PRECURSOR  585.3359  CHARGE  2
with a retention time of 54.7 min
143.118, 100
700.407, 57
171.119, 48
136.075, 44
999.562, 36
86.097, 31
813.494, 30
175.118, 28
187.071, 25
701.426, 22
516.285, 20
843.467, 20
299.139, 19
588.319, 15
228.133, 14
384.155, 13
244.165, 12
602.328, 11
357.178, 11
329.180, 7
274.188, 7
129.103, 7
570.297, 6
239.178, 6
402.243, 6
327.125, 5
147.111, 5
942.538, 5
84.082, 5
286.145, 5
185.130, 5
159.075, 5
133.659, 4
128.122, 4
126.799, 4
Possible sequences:
1. AVGELLANQVR (confidence 0.99)
PTMs: none; Molecular formula: C50H88N16O16; Precursor error: +0.7 ppm; Matched intensity: 61%; Bonds covered: 8 of 10; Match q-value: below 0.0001; From protein: DNA-directed RNA polymerase subunit beta (rpoB, Q97NQ7); Residues: 415-425; Protein's organism: Streptococcus pneumoniae
Ions assigned:
mz,ion
175.118,y1
274.188,y2
402.243,y3
516.285,y4
700.407,y6
813.494,y7
942.538,y8
999.562,y9
228.133,b3
357.178,b4
570.297,y5-NH3
143.118,a2
329.180,a4
159.075,internal GE-CO
185.130,internal LA
187.071,internal GE
86.097,L/I immonium

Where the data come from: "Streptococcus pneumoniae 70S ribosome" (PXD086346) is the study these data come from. In terms of species, the sample is from Streptococcus pneumoniae TIGR4. Experimental condition: strain: TIGR4; material: purified 70S ribosome; extract: in-gel trypsin digest, three gel slices. Digest: trypsin. The mass spectrometer used for acquisition was Q Exactive HF.